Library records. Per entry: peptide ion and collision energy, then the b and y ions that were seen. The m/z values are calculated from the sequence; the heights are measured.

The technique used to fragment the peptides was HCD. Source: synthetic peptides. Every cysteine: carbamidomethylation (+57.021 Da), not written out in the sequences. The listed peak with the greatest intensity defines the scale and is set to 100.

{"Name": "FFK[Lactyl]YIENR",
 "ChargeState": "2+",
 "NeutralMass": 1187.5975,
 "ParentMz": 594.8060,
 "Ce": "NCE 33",
 "mzs": [175.119, 289.162, 295.144, 418.204, 447.738, 495.260, 521.272, 531.289, 694.352, 894.468, 1041.536],
 "intensities": [20, 27, 7, 14, 5, 20, 4, 32, 100, 87, 14],
 "ion": ["y(1)", "y(2)", "b(2)", "y(3)", "y(6) 2+", "b(3)", "y(7) 2+", "y(4)", "y(5)", "y(6)", "y(7)"]}

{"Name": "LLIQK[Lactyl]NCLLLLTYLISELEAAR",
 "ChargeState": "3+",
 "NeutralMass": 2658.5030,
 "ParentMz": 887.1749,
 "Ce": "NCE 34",
 "mzs": [175.119, 227.175, 340.259, 468.318],
 "intensities": [33, 100, 11, 4],
 "ion": ["y(1)", "b(2)", "b(3)", "b(4)"]}

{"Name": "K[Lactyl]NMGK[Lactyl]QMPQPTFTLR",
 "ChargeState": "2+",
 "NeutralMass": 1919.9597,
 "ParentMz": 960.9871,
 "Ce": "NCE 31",
 "mzs": [175.119, 288.203, 315.166, 389.251, 446.207, 503.228, 536.319, 637.367, 693.331, 703.344, 734.420, 831.403, 862.478, 959.531, 1090.571, 1218.630, 1475.767, 1606.808, 1720.851],
 "intensities": [62, 10, 52, 17, 24, 32, 10, 4, 10, 20, 28, 15, 8, 100, 29, 25, 16, 10, 2],
 "ion": ["y(1)", "y(2)", "b(2)", "y(3)", "b(3)", "b(4)", "y(4)", "y(5)", "b(11) 2+", "b(5)", "y(6)", "b(6)", "y(7)", "y(8)", "y(9)", "y(10)", "y(12)", "y(13)", "y(14)"]}